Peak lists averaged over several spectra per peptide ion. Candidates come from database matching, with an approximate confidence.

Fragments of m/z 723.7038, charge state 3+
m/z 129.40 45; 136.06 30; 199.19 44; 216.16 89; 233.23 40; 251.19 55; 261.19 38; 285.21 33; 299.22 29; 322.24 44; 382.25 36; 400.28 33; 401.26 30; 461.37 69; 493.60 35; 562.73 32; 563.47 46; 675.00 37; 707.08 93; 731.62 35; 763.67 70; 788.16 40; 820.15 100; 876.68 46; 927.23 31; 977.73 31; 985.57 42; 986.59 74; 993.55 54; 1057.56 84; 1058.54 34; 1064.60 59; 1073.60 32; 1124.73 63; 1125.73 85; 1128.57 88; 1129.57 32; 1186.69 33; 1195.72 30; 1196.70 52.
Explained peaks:
461.37 → y4
1057.56 → y9
1128.57 → y10
707.08 → y13(2+)
763.67 → y14(2+)
820.15 → y15(2+)
876.68 → y16(2+)
927.23 → y17(2+)
977.73 → y18(2+)
216.16 → b2
285.21 → y2-H2O
299.22 → b3-H2O
731.62 → b14-H2O(2+)
136.06 → imm(Y)
1058.54 → y9+i
1129.57 → y10+i
Match: TNTTILLGNIAGYM(+15.99)NDGTRK
Probability: 0.90
Elemental formula: C91H153N27O32S | Theoretical neutral mass: 2168.0896 Da | Explained intensity: 45% | Order taken from the database: T1-N2, G8-I10, G12-D16, G17-K20

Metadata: Sample origin: Zea mays. Fragmentation = HCD. Fragment tolerance: 0.5 m/z.